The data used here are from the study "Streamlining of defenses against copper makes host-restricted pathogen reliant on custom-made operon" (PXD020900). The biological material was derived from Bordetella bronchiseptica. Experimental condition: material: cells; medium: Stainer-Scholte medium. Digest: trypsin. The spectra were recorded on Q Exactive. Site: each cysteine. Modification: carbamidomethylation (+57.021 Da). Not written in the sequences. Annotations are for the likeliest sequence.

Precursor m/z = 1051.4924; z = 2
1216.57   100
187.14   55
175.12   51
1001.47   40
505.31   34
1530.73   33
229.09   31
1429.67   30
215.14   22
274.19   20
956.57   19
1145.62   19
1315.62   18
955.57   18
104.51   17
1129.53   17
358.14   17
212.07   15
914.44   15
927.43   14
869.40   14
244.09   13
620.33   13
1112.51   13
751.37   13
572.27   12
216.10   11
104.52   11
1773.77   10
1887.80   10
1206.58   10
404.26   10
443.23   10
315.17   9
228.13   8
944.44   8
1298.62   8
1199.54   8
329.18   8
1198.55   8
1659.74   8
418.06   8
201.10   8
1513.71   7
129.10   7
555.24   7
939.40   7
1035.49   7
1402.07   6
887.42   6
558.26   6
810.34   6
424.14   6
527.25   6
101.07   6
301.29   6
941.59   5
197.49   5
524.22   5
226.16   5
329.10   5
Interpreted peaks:
y(1) +R	175.12
y(3) +TK	404.26
y(4) +T	505.31
y(5) +D	620.33
y(6) +M	751.37
y(7) +Y	914.44
y(8) +S	1001.47
y(9) +Q	1129.53
y(10) +S	1216.57
y(11) +V	1315.62
y(12) +N	1429.67
y(13) +T	1530.73
y(14) +E	1659.74
y(15) +N	1773.77
y(15)++	887.42
y(16)++ +N	944.44
b(2) +TL	215.14
b(3) +N	329.18
b(4) +N	443.23
b(5) +E	572.27
y(9)-NH3	1112.51
y(10)-H2O	1198.55
y(10)-NH3	1199.54
y(11)-NH3	1298.62
y(13)-NH3	1513.71
b(5)-NH3	555.24
b(8)-NH3	869.40
a(2)	187.14
int(NN-CO)	201.10
int(TN)	216.10
int(LN)	228.13
int(NN)	229.09
int(NE)	244.09
int(TNV)	315.17
int(NNE)	358.14
imm. Q	101.07
Likeliest peptide: TLNNETNVSQSYMDTTKR
Posterior probability: 0.99
Calculated monoisotopic mass: 2100.9746 Da
Precursor mass error: -2.1 ppm
Explained intensity: 74%
Backbone bonds with an ion: 15 of 17
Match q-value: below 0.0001
Organism: Bordetella bronchiseptica
Observed mass: 2100.970 Da